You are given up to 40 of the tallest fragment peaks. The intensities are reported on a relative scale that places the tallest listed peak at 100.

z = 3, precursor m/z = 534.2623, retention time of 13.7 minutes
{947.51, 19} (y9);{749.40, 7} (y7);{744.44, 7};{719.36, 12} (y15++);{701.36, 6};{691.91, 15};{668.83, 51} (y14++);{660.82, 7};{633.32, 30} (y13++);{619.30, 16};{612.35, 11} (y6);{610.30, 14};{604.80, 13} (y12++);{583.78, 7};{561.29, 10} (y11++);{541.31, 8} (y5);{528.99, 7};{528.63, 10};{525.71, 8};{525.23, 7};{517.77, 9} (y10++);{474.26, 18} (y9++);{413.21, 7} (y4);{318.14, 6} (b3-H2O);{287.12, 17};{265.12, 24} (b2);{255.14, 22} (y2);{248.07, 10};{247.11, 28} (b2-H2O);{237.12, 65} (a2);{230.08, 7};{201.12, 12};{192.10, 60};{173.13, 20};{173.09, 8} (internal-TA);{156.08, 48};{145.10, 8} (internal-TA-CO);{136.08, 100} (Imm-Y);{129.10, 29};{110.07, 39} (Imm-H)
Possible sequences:
#1 YTAGSSSPTHAKSAHV (0.99)
Modified residues: none; Chemical formula: C68H105N21O24; Monoisotopic mass: 1599.7641 Da; Precursor error: +0.6 ppm; Intensity explained: 62%; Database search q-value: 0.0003; From protein: Claudin-11 (CLDN11, O75508); Position in protein: 192-207; Precursor neutral mass: 1599.765 Da

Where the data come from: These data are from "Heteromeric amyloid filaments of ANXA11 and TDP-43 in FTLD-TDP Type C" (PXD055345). Species sampled: Homo sapiens. Sample details: material: prefrontal cortex, sarkosyl-insoluble filament extract; clinical group: FTLD-TDP type C; extract: sarkosyl-insoluble, chymotrypsin digest; fraction: 1. The proteins were cleaved with chymotrypsin. Instrument and fragmentation method: Q Exactive Plus, HCD.